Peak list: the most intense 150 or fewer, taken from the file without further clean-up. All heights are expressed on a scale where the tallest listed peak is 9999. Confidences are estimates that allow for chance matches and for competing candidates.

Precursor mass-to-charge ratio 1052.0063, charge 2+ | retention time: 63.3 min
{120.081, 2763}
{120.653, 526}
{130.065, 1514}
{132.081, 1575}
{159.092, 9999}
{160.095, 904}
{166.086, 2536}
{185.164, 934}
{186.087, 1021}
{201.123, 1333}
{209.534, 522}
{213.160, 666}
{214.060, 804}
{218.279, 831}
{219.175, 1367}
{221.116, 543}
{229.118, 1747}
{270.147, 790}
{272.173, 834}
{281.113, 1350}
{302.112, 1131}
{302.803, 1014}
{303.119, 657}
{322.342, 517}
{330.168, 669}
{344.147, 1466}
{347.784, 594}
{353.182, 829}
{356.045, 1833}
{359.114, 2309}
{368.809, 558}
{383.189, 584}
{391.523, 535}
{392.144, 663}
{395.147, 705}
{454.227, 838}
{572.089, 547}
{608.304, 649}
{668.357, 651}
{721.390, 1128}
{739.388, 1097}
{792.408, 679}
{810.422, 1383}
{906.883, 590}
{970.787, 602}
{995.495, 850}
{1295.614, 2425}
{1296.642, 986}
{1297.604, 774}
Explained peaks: 166.086 is y1 +F; 281.113 is y2 +D; 353.182 is b4; 454.227 is b5 +T; 739.388 is b8 +ATL; 810.422 is b9 +A; 995.495 is b11 +GQ; 1295.614 is b14 +NAD; 392.144 is y3-H2O; 608.304 is b7-H2O; 721.390 is b8-H2O; 792.408 is b9-H2O; 185.164 is internal IV-CO; 186.087 is internal GQ; 201.123 is internal VE-CO; 213.160 is internal IV; 229.118 is internal VE; 302.112 is internal DW; 383.189 is internal PSPT; 120.081 is imm(F); 159.092 is imm(W); 160.095 is imm(W) isotope
Best hit: APSPTATLAGQNADWIVEDF (strong)
Modified residues: none
Mass error: +1.1 ppm
Intensity explained: 59%
Cleavages seen: 8 of 19
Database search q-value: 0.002
Measured neutral mass: 2101.998 Da

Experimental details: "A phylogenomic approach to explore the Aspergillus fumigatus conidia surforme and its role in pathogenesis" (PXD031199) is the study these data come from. Sample details: material: conidial surface peptides (trypsin shaving); medium: potato dextrose agar. The protein sample was treated with trypsin for digestion. Note that the instrument was Q Exactive HF.